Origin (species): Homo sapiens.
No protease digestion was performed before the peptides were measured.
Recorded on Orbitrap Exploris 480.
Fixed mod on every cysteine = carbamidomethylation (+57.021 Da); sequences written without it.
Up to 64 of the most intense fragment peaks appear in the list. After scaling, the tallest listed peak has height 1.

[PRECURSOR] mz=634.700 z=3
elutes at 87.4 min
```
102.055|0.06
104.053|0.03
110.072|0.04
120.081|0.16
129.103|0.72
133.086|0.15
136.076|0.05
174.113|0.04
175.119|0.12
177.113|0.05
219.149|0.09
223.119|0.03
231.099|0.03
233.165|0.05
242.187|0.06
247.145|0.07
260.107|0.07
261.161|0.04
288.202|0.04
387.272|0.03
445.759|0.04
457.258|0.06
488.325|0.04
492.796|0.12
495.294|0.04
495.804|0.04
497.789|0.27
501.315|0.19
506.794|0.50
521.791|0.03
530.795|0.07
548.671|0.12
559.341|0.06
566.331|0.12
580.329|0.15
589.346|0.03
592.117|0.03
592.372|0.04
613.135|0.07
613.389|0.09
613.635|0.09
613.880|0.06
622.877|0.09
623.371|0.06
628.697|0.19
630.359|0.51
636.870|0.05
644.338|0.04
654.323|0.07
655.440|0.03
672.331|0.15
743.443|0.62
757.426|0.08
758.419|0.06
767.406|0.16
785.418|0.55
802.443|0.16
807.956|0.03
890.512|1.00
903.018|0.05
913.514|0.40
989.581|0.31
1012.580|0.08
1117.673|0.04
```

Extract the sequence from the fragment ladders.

In neutral form, the 3+ precursor at m/z 634.700 has a mass of 1901.078 Da.

The y series goes from the C-terminus, and its starting value is water plus a proton (19.018):
y1 175.119: +156.101 = R
y2 288.202: +113.083 = L/I
y3 387.272: +99.070 = V
y4 501.315: +114.043 = N
y5 630.359: +129.044 = E
y6 743.443: +113.084 = L/I
y7 890.512: +147.069 = F
y8 989.581: +99.069 = V
y9 1117.673: +128.092 = K
Subtract the last y ion from the whole peptide (MH+): 784.41 = unidentified residues

The b-ion series, read from the N-terminus, with a start of 1.007 (one proton):
b? 672.331: +671.324 = unidentified residues
b? 785.418: +113.087 = L/I
b? 913.514: +128.096 = K
b? 1012.580: +99.066 = V

So far the sequence reads [671.324 Da]LKVFLENVLR, with masses in place of the unread parts. I and L are not distinguished.

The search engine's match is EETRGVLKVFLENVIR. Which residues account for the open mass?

671.324 Da is EETRGV, whose residues add up to 671.324.
The peptide's calculated mass is 1901.073 Da.

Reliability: 99%
Interpreted peaks:
890.51,y7+
743.44,y6+
785.42,b7+
630.36,y5+
506.79,b9++
913.51,b8+
989.58,y8+
497.79,b9-H2O++
628.70,prec-H2O+++
501.32,y4+
767.41,b7-H2O+
120.08,F immonium
580.33,b10++
672.33,b6+
548.67,y14+++
175.12,y1+
219.15,VF-CO internal
1012.58,b9+
757.43,a7+
654.32,b6-H2O+
247.15,VF internal
559.34,y9++
242.19,LK internal
457.26,b8++
758.42,b13++
102.06,a1+
233.17,FL-CO internal
636.87,b11++
495.29,y8++
288.20,y2+
1117.67,y9+
644.34,a6+
261.16,FL internal
445.76,y7++
488.33,LKVF internal
387.27,y3+
231.10,a2+